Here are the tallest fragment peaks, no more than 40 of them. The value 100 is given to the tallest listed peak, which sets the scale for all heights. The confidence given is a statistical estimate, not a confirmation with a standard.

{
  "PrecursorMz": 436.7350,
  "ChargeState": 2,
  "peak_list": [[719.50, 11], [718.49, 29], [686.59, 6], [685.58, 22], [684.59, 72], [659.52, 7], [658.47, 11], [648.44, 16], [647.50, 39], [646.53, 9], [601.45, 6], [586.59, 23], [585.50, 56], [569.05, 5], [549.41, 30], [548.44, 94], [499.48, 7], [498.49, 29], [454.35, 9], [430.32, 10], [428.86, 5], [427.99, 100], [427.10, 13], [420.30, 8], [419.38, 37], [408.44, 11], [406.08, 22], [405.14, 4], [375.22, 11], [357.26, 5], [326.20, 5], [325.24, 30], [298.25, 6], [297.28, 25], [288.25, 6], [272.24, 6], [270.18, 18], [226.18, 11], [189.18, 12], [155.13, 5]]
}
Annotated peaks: 272.24 is y2 +PR, 419.38 is y3 +F, 548.44 is y4 +E, 647.50 is y5 +V, 718.49 is y6 +A, 408.44 is y7++ +P, 155.13 is b2 +GP, 226.18 is b3 +A, 325.24 is b4 +V, 454.35 is b5 +E, 601.45 is b6 +F, 297.28 is a4, 427.99 is precursor-H2O++, 420.30 is y3 M+1, 549.41 is y4 M+1, 648.44 is y5 M+1, 719.50 is y6 M+1
Possible sequences:
1. GPAVEFPR: high
Calculated monoisotopic mass: 871.4552 Da | Mass error: +0.3 ppm | Matched intensity: 56% | Backbone bonds with an ion: 6 of 7 | Neutral mass: 871.455 Da | Order not fixed by the main ion series: P7-R8

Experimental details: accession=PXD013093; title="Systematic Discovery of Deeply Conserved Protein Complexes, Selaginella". The sample derives from Selaginella moellendorffii. Recorded for this sample: run type: fraction series; material: green tissue; extract: native protein extract, size exclusion chromatography; fraction: SEC fraction 04. Enzyme used for proteolysis: trypsin. The measurements were made on Orbitrap Fusion Lumos. Fragments were measured at unit resolution, so match them within 0.5 m/z.